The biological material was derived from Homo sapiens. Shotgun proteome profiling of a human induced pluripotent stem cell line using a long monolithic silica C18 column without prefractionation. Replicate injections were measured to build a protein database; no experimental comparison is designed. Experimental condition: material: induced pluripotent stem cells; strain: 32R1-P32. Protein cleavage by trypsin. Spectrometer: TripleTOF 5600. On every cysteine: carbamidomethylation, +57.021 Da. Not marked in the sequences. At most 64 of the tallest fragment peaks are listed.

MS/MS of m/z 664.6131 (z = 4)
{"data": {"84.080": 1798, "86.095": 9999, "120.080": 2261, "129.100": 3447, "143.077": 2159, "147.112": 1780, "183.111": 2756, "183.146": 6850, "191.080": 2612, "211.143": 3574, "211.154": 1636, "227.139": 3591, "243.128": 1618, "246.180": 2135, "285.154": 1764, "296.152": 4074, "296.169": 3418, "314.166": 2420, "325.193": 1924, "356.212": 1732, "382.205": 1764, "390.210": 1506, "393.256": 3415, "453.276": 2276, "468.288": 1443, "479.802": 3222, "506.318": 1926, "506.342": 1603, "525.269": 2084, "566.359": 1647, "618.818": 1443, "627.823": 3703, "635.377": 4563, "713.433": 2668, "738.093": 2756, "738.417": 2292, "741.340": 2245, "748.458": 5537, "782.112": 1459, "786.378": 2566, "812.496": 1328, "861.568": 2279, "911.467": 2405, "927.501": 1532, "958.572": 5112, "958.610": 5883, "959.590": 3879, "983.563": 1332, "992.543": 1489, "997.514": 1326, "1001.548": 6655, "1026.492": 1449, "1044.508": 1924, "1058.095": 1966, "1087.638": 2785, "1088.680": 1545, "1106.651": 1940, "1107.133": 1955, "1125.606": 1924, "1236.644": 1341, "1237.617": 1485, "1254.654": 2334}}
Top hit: (+42.01)-ALSMPLNGLKEEDKEPLIELFVK
Assignment confidence: strong, 90%
Modifications: acetylation on the N-terminus; Molecular formula: C121H199N27O37S; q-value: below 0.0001; Protein's organism: Homo sapiens; Observed mass: 2654.423 Da; Stretches of unproven order: A1-L2, M4-K14, P16-L17, E19-F21
Interpreted peaks: 84.08: immonium K-NH3; 86.10: immonium L/I; 120.08: immonium F; 147.11: y1; 227.14: b2; 246.18: y2; 285.15: internal LNG; 314.17: b3; 382.21: internal PLNG; 479.80: y8++; 635.38: y5; 748.46: y6; 992.54: y17-NH3++; 1087.64: y9